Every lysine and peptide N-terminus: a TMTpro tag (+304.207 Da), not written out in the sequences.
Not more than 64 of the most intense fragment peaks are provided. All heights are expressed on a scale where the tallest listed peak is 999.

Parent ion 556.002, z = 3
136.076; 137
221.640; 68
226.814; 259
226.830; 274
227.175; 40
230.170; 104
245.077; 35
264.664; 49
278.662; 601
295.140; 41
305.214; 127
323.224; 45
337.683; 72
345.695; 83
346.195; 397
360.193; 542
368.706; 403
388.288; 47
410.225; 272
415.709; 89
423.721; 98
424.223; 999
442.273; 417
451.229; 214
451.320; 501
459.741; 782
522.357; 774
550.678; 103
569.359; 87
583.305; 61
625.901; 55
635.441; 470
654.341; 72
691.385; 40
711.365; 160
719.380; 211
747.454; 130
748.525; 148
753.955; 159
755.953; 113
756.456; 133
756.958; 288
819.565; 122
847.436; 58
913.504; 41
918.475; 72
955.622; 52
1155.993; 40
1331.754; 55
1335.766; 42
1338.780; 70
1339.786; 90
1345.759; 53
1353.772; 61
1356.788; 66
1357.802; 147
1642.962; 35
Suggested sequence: HNYQALLAK (confidence 0.99)
Calculated monoisotopic mass: 1664.9859 Da
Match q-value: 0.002
Marked peaks:
| m/z | ion |
|---|---|
| 136.076 | imm Y |
| 221.640 | b1++ |
| 227.175 | internal LL |
| 278.662 | b2++ |
| 305.214 | intact tag |
| 360.193 | b3++ |
| 415.709 | b4-NH3++ |
| 424.223 | b4++ |
| 442.273 | b1 |
| 451.229 | b5-NH3++ |
| 451.320 | y1 |
| 459.741 | b5++ |
| 522.357 | y2 |
| 635.441 | y3 |
| 691.385 | a3 |
| 719.380 | b3 |
| 748.525 | y4 |
| 819.565 | y5 |
| 847.436 | b4 |
| 918.475 | b5 |

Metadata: Protease for the digest: trypsin. The spectra were recorded on Orbitrap Fusion Lumos.